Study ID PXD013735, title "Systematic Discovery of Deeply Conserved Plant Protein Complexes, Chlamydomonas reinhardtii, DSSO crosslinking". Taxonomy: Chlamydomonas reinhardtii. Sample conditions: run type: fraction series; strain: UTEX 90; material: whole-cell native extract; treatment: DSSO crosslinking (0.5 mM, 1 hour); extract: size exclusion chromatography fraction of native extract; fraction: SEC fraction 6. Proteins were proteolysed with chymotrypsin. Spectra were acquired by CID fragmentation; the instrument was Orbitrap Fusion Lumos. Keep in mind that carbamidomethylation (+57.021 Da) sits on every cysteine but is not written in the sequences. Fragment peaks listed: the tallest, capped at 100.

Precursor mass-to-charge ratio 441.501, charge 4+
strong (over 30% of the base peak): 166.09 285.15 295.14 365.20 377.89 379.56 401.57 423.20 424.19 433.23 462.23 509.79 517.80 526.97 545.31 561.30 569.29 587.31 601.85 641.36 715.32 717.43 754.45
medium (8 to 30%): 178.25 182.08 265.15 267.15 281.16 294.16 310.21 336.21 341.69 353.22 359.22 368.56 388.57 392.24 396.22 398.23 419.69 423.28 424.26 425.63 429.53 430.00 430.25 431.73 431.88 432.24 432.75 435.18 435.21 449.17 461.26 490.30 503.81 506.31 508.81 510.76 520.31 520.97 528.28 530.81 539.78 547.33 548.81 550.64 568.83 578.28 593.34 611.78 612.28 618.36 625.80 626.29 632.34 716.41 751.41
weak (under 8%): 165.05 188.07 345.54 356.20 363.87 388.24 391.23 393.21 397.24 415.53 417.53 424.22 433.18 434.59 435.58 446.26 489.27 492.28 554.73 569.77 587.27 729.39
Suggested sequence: INHVSEKLIPAVKEW
Assignment confidence: firm, 99%
Also possible: -
Modifications: none
Intensity explained: 25%
Bonds covered: 7 of 14
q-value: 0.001
From protein: ATP synthase subunit alpha (atpA, Q96550)
Position in protein: 66-80
Species: Chlamydomonas reinhardtii
Precursor neutral mass: 1761.975 Da
Fragment matches:
y3 462.23
y4 561.30
y4++ 281.16
y5 632.34
y6 729.39
y14+++ 550.64
b8++ 461.26
b9++ 517.80
b9+++ 345.54
b10+++ 377.89
b11++ 601.85
b11+++ 401.57
b12+++ 434.59
b14+++ 520.31
y6-H2O++ 356.20
y11-H2O++ 641.36
b4-H2O 446.26
b11-NH3++ 593.34